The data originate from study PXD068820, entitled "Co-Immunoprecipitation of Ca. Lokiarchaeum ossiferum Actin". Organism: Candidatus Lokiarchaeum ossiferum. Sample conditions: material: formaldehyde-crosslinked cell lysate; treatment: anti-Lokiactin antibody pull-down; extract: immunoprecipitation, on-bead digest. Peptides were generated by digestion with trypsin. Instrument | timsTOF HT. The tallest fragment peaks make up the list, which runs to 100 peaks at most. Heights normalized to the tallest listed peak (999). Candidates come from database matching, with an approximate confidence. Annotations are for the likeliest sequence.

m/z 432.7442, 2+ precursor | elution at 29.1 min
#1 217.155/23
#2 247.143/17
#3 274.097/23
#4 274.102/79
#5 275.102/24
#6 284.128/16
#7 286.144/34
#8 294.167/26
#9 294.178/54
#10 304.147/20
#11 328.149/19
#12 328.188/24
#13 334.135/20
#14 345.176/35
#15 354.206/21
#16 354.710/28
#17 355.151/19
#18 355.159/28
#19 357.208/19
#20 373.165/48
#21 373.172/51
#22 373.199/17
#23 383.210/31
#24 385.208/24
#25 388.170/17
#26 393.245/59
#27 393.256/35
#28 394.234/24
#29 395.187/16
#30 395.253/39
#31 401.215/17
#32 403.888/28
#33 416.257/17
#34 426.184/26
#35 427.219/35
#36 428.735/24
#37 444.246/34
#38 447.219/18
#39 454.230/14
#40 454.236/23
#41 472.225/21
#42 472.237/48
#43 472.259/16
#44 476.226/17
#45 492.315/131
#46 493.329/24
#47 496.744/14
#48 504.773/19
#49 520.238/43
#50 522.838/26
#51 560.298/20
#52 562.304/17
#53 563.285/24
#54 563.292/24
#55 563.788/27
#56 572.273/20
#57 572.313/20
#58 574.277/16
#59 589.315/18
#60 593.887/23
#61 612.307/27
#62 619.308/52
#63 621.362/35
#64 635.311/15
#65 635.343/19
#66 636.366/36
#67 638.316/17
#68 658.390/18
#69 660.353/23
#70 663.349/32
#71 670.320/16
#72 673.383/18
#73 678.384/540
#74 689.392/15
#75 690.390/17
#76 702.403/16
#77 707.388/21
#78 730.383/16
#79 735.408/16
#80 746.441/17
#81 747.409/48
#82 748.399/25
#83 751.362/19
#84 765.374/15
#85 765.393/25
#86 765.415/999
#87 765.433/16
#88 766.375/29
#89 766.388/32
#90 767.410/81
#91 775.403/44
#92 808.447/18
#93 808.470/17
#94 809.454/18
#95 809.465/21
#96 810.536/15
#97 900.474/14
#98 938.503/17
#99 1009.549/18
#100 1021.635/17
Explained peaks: 765.415: y7, 678.384: y6, 492.315: y4, 274.102: int(SGE), 393.245: y3, 294.178: y2, 373.172: b4, 747.409: y7-H2O, 472.237: b5, 621.362: y5, 345.176: a4, 444.246: a5, 383.210: y7^2, 355.159: b4-H2O, 748.399: y7-NH3, 328.188: int(EVV), 385.208: int(GEVV), 247.143: int(VF), 454.230: b5-H2O
Top hit: VSGEVVFK
Assignment confidence: very high
Formula: C40H65N9O12; Precursor mass error: -1.6 ppm; Explained intensity: 55%; Bonds covered: 6 of 7; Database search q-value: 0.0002; Species: Candidatus Lokiarchaeum; Observed mass: 863.474 Da; Order taken from the database: F7-K8